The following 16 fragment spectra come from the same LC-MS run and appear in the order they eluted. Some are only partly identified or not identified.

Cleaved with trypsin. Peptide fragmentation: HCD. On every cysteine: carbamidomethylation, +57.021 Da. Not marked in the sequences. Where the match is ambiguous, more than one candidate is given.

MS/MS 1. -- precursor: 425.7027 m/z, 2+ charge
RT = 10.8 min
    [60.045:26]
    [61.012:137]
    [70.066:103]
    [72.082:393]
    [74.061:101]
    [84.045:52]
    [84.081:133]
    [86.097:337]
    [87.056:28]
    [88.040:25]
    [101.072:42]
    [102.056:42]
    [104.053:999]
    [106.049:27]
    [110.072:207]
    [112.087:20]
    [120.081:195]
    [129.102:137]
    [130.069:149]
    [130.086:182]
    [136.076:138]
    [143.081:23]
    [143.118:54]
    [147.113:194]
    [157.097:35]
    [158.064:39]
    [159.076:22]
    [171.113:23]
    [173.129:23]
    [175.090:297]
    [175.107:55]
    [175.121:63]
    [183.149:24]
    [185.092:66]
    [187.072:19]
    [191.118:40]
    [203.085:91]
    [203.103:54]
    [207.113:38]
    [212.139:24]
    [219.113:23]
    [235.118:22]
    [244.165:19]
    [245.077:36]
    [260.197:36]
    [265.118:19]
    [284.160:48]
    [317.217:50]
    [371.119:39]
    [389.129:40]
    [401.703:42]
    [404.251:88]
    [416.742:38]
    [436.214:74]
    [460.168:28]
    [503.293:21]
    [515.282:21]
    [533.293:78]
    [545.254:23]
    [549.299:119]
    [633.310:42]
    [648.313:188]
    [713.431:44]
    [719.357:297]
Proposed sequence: MADESGIK
How sure: 99%
Fragment ions:
60.05,imm S
84.05,imm E-H2O
84.08,imm K-NH3
86.10,imm L/I
88.04,imm D
102.06,imm E
104.05,imm M
129.10,y1-H2O+
130.09,y1-NH3+
143.12,int. GI-CO
147.11,y1+
159.08,int. AD-CO
171.11,int. GI
175.09,a2+
187.07,int. AD
203.09,b2+
245.08,int. DE
260.20,y2+
317.22,y3+
389.13,int. DESG
404.25,y4+
515.28,y5-H2O+
533.29,y5+
719.36,y7+

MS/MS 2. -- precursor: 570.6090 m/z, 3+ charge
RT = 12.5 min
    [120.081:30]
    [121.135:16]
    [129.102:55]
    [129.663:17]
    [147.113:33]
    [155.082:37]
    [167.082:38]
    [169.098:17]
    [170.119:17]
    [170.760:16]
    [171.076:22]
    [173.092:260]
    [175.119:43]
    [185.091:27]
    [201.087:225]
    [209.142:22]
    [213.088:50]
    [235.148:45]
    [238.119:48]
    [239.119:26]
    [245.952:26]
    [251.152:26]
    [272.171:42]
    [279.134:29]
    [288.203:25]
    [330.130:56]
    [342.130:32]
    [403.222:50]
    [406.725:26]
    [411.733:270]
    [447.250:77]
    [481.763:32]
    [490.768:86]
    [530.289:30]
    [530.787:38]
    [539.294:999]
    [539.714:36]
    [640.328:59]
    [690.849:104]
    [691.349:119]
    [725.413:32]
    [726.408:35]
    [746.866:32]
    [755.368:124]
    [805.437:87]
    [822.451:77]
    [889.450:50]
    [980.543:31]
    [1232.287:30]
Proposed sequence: AEETSDPSAPPAERPR
How sure: 99%
Fragment ions:
167.08,int. PS-H2O
169.10,int. AP
173.09,a2+
175.12,y1+
185.09,int. PS
201.09,b2+
213.09,int. DP
272.17,y2+
330.13,b3+
403.22,y7-NH3++
411.73,y7++
447.25,y8++
481.76,y9-H2O++
490.77,y9++
530.29,y10-H2O++
530.79,y10-NH3++
539.29,y10++
640.33,y12++
690.85,y13++
691.35,y13++ M+1
725.41,y6+
746.87,y14-NH3++
755.37,y14++
805.44,y7-NH3+
822.45,y7+

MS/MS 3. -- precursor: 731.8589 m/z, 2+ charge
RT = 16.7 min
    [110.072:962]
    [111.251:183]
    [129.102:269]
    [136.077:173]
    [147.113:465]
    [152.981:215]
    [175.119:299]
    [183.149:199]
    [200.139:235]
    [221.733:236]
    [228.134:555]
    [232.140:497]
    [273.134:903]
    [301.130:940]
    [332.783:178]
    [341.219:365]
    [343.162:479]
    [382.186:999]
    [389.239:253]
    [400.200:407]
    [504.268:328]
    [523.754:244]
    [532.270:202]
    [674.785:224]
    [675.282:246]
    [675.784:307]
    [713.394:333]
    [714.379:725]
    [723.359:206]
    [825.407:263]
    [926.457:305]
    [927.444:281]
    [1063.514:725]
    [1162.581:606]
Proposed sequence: HYVHTTSYLEGR
How sure: 99%
Fragment ions:
110.07,imm H
136.08,imm Y
175.12,y1+
232.14,y2+
273.13,a2+
301.13,b2+
382.19,b3-H2O+
400.20,b3+
523.75,y9-NH3++
532.27,y9++
825.41,y7+
926.46,y8+
1063.51,y9+
1162.58,y10+

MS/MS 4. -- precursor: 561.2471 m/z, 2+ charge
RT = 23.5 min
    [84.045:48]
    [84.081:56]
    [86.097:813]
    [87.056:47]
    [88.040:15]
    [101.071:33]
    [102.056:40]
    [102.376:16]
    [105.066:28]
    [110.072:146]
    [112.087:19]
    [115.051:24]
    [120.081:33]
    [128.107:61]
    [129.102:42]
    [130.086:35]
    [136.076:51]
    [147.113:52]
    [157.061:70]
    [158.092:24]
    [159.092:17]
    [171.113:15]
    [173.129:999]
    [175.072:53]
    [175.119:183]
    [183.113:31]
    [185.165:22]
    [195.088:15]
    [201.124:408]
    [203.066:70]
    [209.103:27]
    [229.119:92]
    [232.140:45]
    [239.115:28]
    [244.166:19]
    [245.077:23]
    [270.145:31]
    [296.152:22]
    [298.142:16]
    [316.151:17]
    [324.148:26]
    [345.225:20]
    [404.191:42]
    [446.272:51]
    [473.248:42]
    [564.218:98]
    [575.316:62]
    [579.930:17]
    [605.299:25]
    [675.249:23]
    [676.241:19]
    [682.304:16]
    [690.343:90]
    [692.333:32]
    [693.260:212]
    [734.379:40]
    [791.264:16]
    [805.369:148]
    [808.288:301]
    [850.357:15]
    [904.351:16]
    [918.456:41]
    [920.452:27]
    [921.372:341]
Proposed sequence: SILDECNDR
How sure: 99%
Fragment ions:
84.05,imm E-H2O
86.10,imm L/I
87.06,imm N
88.04,imm D
102.06,imm E
112.09,imm R-NH3
158.09,y1-NH3+
173.13,a2+
175.12,y1+
183.11,b2-H2O+
201.12,b2+
229.12,int. LD
245.08,int. DE
404.19,y3+
564.22,y4+
675.25,y5-H2O+
676.24,y5-NH3+
693.26,y5+
791.26,y6-NH3+
808.29,y6+
904.35,y7-NH3+
921.37,y7+
Likely interfering peptide: SDLDDETIGR/2 at m/z 560.76, with b2+ 203.07, y2+ 232.14, b3+ 316.15, y3+ 345.23, y4+ 446.27, y5+ 575.32, y6+ 690.34, y7+ 805.37, y8+ 918.46

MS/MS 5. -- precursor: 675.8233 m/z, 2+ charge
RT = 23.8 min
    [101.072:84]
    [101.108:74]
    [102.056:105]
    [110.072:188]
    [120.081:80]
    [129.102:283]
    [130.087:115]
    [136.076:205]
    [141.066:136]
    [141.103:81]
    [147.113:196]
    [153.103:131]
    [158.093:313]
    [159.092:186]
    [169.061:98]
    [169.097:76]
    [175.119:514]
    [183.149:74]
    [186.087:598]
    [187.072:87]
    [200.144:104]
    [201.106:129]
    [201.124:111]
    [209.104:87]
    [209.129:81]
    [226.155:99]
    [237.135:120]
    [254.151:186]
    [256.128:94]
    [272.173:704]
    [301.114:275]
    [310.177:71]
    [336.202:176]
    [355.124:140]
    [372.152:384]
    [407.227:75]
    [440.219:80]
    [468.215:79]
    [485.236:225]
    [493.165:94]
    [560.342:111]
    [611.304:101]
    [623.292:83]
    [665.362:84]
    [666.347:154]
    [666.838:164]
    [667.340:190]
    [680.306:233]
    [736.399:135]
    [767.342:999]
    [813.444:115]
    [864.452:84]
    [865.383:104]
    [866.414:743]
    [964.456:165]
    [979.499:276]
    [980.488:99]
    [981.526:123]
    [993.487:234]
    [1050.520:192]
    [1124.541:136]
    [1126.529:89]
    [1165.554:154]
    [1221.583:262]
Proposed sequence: NADALVSGGNNYR
How sure: 99%
Fragment ions:
136.08,imm Y
158.09,a2+
169.06,b2-NH3+
175.12,y1+
186.09,b2+
187.07,int. AD
301.11,b3+
355.12,b4-NH3+
372.15,b4+
468.22,b5-NH3+
485.24,b5+
623.29,y5+
680.31,y6+
767.34,y7+
866.41,y8+
979.50,y9+
1050.52,y10+
1165.55,y11+
Likely interfering peptide: KPMEQAVEYVR/2 at m/z 675.35, with b2+ 226.16, y5+ 665.36, y6+ 736.40, y7+ 864.45, y9+ 1124.54

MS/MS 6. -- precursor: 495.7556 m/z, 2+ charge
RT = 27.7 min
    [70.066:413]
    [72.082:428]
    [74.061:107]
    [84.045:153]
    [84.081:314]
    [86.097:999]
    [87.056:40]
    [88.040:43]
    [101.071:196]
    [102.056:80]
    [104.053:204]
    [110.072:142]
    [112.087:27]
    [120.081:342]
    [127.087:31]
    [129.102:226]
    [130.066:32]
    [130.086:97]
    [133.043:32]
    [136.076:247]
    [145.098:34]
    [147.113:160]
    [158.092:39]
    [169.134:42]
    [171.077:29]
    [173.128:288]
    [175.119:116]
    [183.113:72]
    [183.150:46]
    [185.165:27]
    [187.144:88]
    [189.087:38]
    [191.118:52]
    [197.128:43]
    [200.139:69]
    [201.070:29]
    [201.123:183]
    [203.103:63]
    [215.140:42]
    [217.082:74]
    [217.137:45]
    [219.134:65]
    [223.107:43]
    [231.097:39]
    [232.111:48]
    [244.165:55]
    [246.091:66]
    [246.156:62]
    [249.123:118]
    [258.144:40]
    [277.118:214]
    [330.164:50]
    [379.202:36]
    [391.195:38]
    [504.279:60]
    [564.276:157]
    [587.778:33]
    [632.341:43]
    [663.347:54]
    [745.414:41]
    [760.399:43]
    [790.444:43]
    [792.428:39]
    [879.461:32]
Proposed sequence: MNLQISER
How sure: 98%
Fragment ions:
84.05,imm E-H2O
86.10,imm L/I
87.06,imm N
101.07,imm Q
102.06,imm E
104.05,imm M
112.09,imm R-NH3
158.09,y1-NH3+
175.12,y1+
246.09,b2+
330.16,int. ISE
391.20,y3+
504.28,y4+
632.34,y5+
745.41,y6+

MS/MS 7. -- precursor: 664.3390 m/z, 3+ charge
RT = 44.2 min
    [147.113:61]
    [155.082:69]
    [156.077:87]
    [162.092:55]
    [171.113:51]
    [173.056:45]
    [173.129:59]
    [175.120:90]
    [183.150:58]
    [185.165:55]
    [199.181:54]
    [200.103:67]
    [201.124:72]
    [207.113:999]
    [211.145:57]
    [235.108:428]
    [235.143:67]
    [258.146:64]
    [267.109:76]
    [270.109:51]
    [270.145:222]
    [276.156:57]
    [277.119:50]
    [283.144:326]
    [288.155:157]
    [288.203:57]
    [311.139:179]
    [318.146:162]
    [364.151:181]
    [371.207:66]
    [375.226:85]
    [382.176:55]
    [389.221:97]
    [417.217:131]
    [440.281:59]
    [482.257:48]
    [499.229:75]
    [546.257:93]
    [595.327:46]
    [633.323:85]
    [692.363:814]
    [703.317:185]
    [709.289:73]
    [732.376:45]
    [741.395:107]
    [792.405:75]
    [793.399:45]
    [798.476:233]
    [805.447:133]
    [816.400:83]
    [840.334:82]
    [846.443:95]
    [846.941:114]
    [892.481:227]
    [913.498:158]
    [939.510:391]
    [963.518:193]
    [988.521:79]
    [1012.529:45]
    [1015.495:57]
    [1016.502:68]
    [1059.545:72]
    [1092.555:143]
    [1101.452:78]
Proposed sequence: GDQPLLNGHAGQAVESELR
How sure: 90%
Fragment ions:
173.06,b2+
175.12,y1+
288.20,y2+
633.32,y5+
1059.55,y10+

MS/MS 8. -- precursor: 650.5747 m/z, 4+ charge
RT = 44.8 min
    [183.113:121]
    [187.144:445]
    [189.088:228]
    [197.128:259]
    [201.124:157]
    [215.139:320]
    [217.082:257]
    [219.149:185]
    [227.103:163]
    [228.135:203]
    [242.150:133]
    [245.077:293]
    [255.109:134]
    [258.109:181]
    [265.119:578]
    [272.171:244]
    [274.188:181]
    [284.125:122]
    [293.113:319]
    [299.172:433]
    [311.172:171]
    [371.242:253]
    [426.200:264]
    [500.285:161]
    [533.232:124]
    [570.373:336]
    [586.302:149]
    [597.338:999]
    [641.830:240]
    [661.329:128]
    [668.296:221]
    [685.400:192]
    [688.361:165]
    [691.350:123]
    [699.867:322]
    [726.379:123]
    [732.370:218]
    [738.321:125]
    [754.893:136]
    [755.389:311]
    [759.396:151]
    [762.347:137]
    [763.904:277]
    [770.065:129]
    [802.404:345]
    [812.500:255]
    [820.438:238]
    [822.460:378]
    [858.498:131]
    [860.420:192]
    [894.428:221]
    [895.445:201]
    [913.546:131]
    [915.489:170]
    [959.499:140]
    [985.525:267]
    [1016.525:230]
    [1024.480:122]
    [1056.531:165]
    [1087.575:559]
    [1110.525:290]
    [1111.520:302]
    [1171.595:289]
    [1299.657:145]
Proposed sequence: YEPVNDNQLQVQWYHDGRPLK
How sure: 99%
Fragment ions:
265.12,a2+
293.11,b2+
311.17,int. PVN
426.20,int. PVND
570.37,y5+
586.30,y9++
668.30,int. PVNDNQ
685.40,y6+
691.35,y11-NH3++
699.87,y11++
754.89,y12-H2O++
755.39,y12-NH3++
763.90,y12++
820.44,y13++
822.46,y7+
985.53,y8+
1171.60,y9+
1299.66,y10+

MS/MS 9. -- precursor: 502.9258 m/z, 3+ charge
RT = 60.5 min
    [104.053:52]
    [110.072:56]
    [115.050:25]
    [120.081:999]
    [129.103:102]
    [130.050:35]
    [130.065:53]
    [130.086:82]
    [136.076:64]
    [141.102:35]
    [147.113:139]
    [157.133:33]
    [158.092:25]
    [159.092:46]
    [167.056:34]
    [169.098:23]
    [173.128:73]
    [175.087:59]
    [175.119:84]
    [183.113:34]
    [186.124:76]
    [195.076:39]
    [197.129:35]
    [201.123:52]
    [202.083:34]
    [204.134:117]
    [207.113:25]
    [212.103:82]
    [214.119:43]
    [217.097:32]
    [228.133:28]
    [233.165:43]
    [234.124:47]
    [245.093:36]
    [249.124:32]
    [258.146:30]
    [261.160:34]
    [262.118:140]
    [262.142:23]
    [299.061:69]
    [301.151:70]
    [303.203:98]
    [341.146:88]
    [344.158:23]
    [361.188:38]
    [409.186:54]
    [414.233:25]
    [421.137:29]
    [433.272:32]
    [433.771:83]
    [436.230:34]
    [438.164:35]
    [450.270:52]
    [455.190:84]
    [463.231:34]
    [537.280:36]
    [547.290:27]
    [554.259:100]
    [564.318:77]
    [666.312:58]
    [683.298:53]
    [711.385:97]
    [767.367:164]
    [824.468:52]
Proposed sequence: NPENVELFNFVGK
How sure: 99%
Fragment ions:
120.08,imm F
129.10,y1-H2O+
130.09,y1-NH3+
147.11,y1+
186.12,y2-H2O+
195.08,b2-NH3+
204.13,y2+
212.10,b2+
214.12,int. NV
233.17,int. LF-CO
234.12,int. FN-CO
261.16,int. LF
262.12,int. FN
303.20,y3+
341.15,b3+
361.19,int. NFV
409.19,int. FNF
438.16,b4-NH3+
450.27,y4+
455.19,b4+
547.29,y5-NH3+
554.26,b5+
564.32,y5+
683.30,b6+
711.39,y6+
824.47,y7+

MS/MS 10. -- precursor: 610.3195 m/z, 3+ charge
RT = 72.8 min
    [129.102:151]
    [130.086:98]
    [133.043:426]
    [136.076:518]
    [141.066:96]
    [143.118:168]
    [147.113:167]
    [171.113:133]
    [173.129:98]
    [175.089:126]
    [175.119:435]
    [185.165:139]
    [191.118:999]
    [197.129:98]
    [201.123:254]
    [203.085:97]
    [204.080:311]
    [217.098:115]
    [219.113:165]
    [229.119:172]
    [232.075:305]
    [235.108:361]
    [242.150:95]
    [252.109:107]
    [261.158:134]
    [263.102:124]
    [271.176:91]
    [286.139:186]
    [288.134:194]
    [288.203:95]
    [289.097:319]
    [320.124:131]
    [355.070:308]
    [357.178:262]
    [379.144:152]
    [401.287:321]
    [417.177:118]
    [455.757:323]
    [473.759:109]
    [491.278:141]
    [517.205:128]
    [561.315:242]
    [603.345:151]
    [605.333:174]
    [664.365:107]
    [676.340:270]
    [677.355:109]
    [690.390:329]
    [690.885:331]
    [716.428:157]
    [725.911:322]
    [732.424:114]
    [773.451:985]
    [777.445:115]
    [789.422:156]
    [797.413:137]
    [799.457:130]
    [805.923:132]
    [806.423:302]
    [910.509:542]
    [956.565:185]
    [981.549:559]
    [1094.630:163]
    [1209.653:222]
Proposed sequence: AFCAGIDIAHGLSDILR
How sure: 99%
Fragment ions:
133.04,imm C(cam)
143.12,int. GI-CO
171.11,int. GI
173.13,int. LS-CO
175.12,y1+
191.12,a2+
201.12,int. LS
204.08,int. CA-CO
219.11,b2+
229.12,int. ID
232.08,int. CA
242.15,int. AGI
271.18,y2-NH3+
286.14,int. GID
288.20,y2+
289.10,int. CAG
357.18,int. AGID
379.14,b3+
401.29,y3+
455.76,y8++
491.28,y9++
603.35,y5+
605.33,y11++
690.39,y13++
690.89,y13++ M+1
716.43,y6+
725.91,y14++
773.45,y7+
797.41,y15-NH3++
805.92,y15++
910.51,y8+
981.55,y9+
1094.63,y10+
1209.65,y11+

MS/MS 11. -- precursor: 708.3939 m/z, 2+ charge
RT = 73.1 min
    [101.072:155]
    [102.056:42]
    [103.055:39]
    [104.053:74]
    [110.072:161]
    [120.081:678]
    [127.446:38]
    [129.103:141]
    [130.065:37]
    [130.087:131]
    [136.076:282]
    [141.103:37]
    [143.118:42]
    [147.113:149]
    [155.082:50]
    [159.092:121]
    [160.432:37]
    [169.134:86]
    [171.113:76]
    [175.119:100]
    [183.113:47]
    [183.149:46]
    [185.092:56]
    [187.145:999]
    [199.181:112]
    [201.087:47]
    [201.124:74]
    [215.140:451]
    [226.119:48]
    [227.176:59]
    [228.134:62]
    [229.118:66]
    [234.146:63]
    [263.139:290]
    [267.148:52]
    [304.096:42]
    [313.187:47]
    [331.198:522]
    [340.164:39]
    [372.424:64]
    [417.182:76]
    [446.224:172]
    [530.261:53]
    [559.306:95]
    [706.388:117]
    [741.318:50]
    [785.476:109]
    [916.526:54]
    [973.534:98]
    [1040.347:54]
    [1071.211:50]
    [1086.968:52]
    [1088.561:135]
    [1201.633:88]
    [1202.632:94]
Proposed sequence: TLLDGMLILDPSK
How sure: 99%
Fragment ions:
104.05,imm M
129.10,y1-H2O+
130.09,y1-NH3+
147.11,y1+
185.09,int. PS
187.15,a2+
199.18,int. LL-CO
201.12,int. LD-CO
215.14,b2+
227.18,int. LL
229.12,int. LD
234.15,y2+
304.10,int. DGM
313.19,y3-H2O+
331.20,y3+
417.18,int. LDGM
446.22,y4+
559.31,y5+
785.48,y7+
916.53,y8+
973.53,y9+
1088.56,y10+
1201.63,y11+
1202.63,y11+ M+1

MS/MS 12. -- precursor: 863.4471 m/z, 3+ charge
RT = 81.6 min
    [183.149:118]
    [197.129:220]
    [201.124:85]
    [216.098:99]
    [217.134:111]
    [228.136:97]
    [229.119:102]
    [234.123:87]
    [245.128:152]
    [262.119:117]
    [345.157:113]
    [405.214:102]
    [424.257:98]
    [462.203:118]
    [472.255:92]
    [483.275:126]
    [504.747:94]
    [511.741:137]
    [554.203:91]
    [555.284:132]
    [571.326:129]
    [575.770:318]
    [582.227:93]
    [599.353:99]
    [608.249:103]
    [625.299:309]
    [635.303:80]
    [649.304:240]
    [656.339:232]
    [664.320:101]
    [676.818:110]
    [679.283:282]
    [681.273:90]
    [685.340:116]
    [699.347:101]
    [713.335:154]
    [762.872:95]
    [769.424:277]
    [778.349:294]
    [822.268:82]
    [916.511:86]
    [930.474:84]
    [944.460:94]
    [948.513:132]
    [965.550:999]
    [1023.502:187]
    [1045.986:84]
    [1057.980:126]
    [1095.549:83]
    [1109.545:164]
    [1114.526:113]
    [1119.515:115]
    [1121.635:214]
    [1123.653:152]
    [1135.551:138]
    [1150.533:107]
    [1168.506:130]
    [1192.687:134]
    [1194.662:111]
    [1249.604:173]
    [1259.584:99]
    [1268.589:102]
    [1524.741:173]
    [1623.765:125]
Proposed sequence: VPGGGSDHAPFLNFAGVPVINFTFK
How sure: 90%
Fragment ions:
197.13,b2+
217.13,int. PF-CO
228.14,int. LN
234.12,int. NF-CO
245.13,int. PF
262.12,int. NF
345.16,b8-H2O++
424.26,int. PVIN
472.26,int. PFLN
483.28,y8++
511.74,b11++
571.33,int. PVINF
625.30,b13++
656.34,y5+
762.87,b16++
769.42,y6+
778.35,b9+
948.51,y8-NH3+
965.55,y8+
1121.64,y10+
1135.55,b12+
1192.69,y11+
1249.60,b13+
1524.74,b16+
1623.77,b17+

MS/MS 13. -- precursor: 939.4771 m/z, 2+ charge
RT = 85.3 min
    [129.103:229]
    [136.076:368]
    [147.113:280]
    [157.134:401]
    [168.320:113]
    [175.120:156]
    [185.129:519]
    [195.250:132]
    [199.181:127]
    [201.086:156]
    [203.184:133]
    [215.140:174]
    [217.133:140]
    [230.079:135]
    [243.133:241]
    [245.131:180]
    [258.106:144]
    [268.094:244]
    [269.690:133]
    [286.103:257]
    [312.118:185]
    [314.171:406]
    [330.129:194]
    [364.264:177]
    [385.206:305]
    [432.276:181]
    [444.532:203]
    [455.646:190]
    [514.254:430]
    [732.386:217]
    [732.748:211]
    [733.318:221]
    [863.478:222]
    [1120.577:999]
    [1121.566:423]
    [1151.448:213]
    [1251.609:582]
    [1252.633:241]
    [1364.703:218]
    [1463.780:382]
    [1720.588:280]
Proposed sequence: ALEAEIMPFMDELIQK
How sure: 90%
Fragment ions:
129.10,y1-H2O+
147.11,y1+
157.13,a2+
185.13,b2+
312.12,int. EAE-H2O
314.17,b3+
330.13,int. EAE
385.21,b4+
514.25,b5+
1120.58,y9+
1251.61,y10+
1364.70,y11+

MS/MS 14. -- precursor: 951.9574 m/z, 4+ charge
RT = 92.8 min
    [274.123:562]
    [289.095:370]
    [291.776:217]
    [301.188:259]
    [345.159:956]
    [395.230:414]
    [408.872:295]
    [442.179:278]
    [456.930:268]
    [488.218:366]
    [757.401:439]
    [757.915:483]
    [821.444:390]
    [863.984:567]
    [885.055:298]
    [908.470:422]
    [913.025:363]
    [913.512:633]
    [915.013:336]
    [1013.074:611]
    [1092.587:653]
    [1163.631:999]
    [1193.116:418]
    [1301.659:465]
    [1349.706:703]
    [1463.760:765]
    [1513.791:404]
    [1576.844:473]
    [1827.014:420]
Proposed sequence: CLAPDCQMGGLGCDNMTVVLVGLLHGQSPDTLFTK
How sure: 90%
Fragment ions:
274.12,b2+
289.10,int. CQ
345.16,b3+
395.23,y3+
757.40,y14++
821.44,y7+
908.47,y8+
913.03,y17++
1013.07,y19++
1193.12,y22++
1301.66,y24++
1349.71,y25-NH3++
1513.79,y14+

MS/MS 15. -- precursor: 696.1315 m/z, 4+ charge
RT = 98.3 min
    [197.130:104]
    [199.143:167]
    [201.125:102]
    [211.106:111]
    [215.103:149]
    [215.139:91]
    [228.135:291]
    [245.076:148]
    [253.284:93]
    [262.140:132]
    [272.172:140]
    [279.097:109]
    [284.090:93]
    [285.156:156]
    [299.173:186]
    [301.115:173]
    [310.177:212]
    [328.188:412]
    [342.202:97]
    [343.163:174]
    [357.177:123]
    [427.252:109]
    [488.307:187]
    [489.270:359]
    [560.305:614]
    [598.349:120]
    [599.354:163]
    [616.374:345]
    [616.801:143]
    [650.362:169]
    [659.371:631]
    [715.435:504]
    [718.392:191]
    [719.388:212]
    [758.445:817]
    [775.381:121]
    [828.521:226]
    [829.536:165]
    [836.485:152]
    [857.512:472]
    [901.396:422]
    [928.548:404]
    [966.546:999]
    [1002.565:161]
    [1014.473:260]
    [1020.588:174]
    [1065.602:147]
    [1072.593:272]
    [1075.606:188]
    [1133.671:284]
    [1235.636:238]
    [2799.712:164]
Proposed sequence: AITGIGHLASVINGELYDELVQDLLK
How sure: 90%
Fragment ions:
285.16,int. ING
301.12,int. NGE
342.20,int. ELV
343.16,int. VQD
357.18,int. QDL
488.31,y4+
598.35,y5-H2O+
616.37,y5+
650.36,b7+
715.44,y6+
828.52,y7+
1002.57,b11-H2O+
1020.59,b11+
1072.59,y9+
1133.67,b12+
Likely interfering peptide: INAEGSVDDIFAVVVANLDK/3 at m/z 697.03, with b2+ 228.14, y2+ 262.14, b3+ 299.17, y4+ 489.27, y5+ 560.31, y6+ 659.37, y7+ 758.45, y8+ 857.51, b9+ 901.40, y9+ 928.55, b10+ 1014.47

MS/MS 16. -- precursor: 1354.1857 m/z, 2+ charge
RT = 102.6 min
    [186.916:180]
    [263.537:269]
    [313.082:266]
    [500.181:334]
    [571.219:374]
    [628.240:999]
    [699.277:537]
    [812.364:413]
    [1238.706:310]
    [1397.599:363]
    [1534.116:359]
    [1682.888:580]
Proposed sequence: (pyro)-QMEQAGAILTTSEATILGLVGGSDHPK
How sure: 60%
Fragment ions:
500.18,b4+
571.22,b5+
628.24,b6+
699.28,b7+
812.36,b8+